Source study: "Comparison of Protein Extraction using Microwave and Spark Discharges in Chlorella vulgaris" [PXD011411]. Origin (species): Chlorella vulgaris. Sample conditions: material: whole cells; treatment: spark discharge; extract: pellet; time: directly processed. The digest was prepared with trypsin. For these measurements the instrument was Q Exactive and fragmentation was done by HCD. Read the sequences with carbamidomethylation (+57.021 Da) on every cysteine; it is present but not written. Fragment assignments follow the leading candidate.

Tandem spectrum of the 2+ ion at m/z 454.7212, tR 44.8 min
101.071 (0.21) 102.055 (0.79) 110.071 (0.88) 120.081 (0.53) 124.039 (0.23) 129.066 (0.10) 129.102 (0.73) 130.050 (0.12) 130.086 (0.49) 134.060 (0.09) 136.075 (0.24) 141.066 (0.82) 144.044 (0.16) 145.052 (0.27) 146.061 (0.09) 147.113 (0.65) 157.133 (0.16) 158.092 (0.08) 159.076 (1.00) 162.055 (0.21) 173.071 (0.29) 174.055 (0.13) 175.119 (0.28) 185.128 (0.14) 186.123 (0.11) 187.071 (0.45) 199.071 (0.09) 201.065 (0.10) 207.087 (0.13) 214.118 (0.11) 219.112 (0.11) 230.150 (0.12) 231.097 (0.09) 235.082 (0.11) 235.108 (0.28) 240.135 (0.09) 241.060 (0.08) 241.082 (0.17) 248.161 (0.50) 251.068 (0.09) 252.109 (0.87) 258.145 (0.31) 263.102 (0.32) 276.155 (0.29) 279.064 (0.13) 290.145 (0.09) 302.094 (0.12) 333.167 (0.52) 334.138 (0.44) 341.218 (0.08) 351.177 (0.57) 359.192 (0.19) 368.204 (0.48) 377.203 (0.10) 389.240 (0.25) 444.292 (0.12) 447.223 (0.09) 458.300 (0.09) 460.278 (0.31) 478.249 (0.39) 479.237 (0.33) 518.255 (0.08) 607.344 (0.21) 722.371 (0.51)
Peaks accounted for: y1 +K at 147.113, y2 +E at 276.155, y3 +L at 389.240, y4 +A at 460.278, y5 +F at 607.344, y6 +D at 722.371, b2 +GE at 187.071, b3 +D at 302.094, y1-18 at 129.102, y1-17 at 130.086, y2-18 at 258.145, a2 at 159.076, int(DFA) at 334.138, int(DFAL) at 447.223, immonium E at 102.055, immonium F at 120.081
ID: GEDFALEK, probability 0.99
Modified residues: none
Molecular formula: C40H61N9O15
Theoretical neutral mass: 907.4287 Da
Error: -1.0 ppm
Intensity explained: 39%
Bond coverage: 6 of 7
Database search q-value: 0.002
Taxon: Chlorella vulgaris
Order not shown by the fragments: G1-E2